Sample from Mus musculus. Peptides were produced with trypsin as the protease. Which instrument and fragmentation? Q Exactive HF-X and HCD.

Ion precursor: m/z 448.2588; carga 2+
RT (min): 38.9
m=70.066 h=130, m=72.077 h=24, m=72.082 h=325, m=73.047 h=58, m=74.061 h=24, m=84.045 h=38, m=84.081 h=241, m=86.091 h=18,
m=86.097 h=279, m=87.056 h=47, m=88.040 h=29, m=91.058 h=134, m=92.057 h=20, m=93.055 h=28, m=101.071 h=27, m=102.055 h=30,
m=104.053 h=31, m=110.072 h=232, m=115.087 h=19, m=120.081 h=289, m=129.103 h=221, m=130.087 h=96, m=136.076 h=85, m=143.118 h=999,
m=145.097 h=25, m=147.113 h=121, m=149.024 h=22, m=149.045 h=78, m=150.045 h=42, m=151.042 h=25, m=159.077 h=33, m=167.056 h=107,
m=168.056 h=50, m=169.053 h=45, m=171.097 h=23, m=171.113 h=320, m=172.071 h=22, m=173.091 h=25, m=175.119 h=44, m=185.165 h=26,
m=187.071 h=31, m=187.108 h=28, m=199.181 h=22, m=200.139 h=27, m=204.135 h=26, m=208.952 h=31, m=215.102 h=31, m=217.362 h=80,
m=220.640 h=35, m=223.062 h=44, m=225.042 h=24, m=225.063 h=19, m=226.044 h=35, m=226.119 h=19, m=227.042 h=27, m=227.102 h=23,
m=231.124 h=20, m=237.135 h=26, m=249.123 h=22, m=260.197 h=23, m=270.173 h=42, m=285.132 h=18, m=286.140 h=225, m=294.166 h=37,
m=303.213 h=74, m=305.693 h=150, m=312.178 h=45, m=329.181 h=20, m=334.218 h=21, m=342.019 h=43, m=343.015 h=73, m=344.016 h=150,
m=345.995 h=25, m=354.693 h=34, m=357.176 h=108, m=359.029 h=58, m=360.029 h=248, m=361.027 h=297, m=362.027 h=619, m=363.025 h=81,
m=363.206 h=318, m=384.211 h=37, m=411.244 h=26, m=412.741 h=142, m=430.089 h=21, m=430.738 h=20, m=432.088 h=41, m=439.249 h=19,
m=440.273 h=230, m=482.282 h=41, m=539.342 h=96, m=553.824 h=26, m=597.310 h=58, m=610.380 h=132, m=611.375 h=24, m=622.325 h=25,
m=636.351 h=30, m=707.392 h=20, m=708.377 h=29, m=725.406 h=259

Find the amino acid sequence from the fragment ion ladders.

Precursor m/z 448.2588 at 2+ works out to 894.503 Da neutral mass.

Here is the y series, read from the C-terminus and starting from water plus a proton (19.018):
y1 147.113: +128.095 = K
y2 303.213: +156.100 = R
y3 440.273: +137.060 = H
y4 539.342: +99.069 = V
y5 610.380: +71.038 = A
y6 725.406: +115.026 = D
Step from the last y ion to MH+: 170.10 = a gap, perhaps A + V, or G + L/I

From the N-terminus, the b series, with one proton (1.007) as its origin:
b2 171.113: +170.106 = a gap, perhaps A + V, or G + L/I
b3 286.140: +115.027 = D
b4 357.176: +71.036 = A

Result: <gap 170.106>DAVHRK, incomplete where a mass is shown.

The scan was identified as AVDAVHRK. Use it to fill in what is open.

The gap of 170.106 is AV, calculated 170.106.
The whole peptide comes to 894.504 Da, against 894.503 measured.

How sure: 99%
Peak labels:
mz,ion
147.113,y1
303.213,y2
440.273,y3
539.342,y4
270.173,y4++
610.380,y5
305.693,y5++
725.406,y6
363.206,y6++
412.741,y7++
171.113,b2
286.140,b3
357.176,b4
129.103,y1-H2O
130.087,y1-NH3
707.392,y6-H2O
708.377,y6-NH3
354.693,y6-NH3++
143.118,a2
329.181,a4
159.077,internal DA-CO
187.071,internal DA
187.108,internal VD-CO
215.102,internal VD
237.135,internal VH
294.166,internal HR
72.082,imm. V
84.081,imm. K-NH3
88.040,imm. D
110.072,imm. H